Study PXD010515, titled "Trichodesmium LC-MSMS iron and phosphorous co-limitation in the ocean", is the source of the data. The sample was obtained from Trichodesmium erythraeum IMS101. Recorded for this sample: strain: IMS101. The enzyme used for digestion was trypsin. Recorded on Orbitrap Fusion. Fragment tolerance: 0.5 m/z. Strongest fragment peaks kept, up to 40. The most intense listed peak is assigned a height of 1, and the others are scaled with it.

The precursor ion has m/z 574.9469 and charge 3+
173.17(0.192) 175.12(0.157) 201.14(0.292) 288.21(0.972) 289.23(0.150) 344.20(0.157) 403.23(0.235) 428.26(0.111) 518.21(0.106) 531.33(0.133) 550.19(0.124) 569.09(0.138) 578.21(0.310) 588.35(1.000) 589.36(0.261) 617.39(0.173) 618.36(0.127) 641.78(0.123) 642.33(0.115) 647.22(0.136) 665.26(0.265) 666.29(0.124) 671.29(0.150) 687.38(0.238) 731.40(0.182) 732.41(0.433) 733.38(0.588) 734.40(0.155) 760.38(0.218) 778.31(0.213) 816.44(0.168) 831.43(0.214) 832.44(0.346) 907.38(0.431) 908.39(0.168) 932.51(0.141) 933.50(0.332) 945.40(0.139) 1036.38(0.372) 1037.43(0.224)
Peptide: [Gln->pyro-Glu]-QEAEHSIEEVGKDLR, probability 99%
Chemical formula: C72H115N21O28
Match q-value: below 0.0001
Protein's organism: Trichodesmium erythraeum
Residues whose order the peaks leave open: Q1-E4
Peak identities:
ion	m/z
y1	175.12
y2	288.21
y3	403.23
y4	531.33
y5	588.35
y6	687.38
y6 2+	344.20
y7	816.44
y8	945.40
y11 2+	641.78
y11 3+	428.26
b5	578.21
b6	665.26
b7	778.31
b8	907.38
b9	1036.38
b6-H2O	647.22
a5	550.19
precursor-H2O 3+	569.09
y5 M+1	589.36
b6 M+1	666.29
b8 M+1	908.39
b9 M+1	1037.43